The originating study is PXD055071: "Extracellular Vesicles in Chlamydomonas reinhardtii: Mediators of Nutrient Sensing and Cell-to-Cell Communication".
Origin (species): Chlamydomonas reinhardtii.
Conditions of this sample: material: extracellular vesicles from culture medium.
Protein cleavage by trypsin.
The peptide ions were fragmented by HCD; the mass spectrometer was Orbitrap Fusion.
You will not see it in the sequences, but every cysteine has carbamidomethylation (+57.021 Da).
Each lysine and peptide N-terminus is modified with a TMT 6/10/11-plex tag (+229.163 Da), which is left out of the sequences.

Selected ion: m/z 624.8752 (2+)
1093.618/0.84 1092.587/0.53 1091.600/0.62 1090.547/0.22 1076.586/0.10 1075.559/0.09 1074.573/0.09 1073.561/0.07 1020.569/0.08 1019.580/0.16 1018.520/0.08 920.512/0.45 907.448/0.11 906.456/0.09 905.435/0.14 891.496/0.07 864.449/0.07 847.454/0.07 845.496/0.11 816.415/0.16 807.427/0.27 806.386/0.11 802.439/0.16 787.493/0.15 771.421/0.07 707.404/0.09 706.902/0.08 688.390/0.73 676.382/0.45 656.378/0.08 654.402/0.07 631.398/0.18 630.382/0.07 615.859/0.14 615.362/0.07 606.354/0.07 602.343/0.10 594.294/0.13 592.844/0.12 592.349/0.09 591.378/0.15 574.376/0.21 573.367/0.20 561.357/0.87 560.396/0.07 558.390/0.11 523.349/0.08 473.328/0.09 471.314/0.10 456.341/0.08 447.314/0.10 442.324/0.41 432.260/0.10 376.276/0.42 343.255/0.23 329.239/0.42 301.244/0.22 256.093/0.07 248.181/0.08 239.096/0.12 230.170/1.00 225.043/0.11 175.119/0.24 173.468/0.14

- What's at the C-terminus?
  Lysine, written K.

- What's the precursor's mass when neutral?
  Subtract 1.00728 from the m/z and multiply the result by 2: 1247.736 Da.

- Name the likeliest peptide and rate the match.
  {"VLMN[Deamidated]NAK": 0.99}

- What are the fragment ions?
  230.170  cleaved tag
301.244  a1
329.239  b1
376.276  y1
442.324  b2
447.314  y2
561.357  y3
573.367  b3
615.859  parent-H2O 2+
676.382  y4
688.390  b4
802.439  b5
807.427  y5
920.512  y6

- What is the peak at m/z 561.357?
  At m/z 561.357 the ion is y3, which denotes the last 3 residues (NAK), charge 1+.

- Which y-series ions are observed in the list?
  y1, y2, y3, y4, y5 and y6.